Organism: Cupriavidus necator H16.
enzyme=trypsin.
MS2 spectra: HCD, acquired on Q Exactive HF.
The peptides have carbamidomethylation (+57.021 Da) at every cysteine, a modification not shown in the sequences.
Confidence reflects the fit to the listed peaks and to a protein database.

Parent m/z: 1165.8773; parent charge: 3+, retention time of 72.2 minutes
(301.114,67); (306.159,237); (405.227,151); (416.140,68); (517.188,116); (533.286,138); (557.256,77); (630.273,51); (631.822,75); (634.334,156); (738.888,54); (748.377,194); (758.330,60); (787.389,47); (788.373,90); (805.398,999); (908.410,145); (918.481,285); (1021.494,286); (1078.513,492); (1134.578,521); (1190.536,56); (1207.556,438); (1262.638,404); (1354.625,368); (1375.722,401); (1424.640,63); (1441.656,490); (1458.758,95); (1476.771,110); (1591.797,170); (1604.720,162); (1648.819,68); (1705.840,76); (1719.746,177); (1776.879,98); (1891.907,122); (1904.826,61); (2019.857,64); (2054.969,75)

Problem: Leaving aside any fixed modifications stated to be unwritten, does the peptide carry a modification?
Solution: No modifications to list.

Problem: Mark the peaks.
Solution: 306.16 -> y2, 405.23 -> y3, 533.29 -> y4, 634.33 -> y5, 748.38 -> y6, 805.40 -> y7, 918.48 -> y8, 1078.51 -> y9, 1207.56 -> y10, 1354.63 -> y11, 1441.66 -> y12, 1604.72 -> y13, 1719.75 -> y14, 1904.83 -> y17, 2019.86 -> y18, 557.26 -> b5, 908.41 -> b8, 1021.49 -> b9, 1134.58 -> b10, 1262.64 -> b11, 631.82 -> b11(2+), 1375.72 -> b12, 1476.77 -> b13, 738.89 -> b13(2+), 1591.80 -> b14, 1648.82 -> b15, 1705.84 -> b16, 1776.88 -> b17, 1891.91 -> b18, 2054.97 -> b19, 787.39 -> y7-18, 788.37 -> y7-17, 1190.54 -> y10-17, 1424.64 -> y12-17, 1458.76 -> b13-18, 301.11 -> int(DGGA)

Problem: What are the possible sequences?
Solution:
- DVENVVDHIIQLTDGGADYSFECIGNTQVMR (99%)

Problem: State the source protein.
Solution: S-(hydroxymethyl)glutathione dehydrogenase (adhC, Q0K1Y8), residues 240 to 270.

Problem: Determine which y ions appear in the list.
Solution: y2, y3, y4, y5, y6, y7, y8, y9, y10, y11, y12, y13, y14, y17 and y18.

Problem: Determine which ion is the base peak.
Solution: m/z 805.398 is due to y7, that is, the last 7 residues (GNTQVMR), charge 1+.

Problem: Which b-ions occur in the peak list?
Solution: b5, b8, b9, b10, b11, b12, b13, b14, b15, b16, b17, b18 and b19.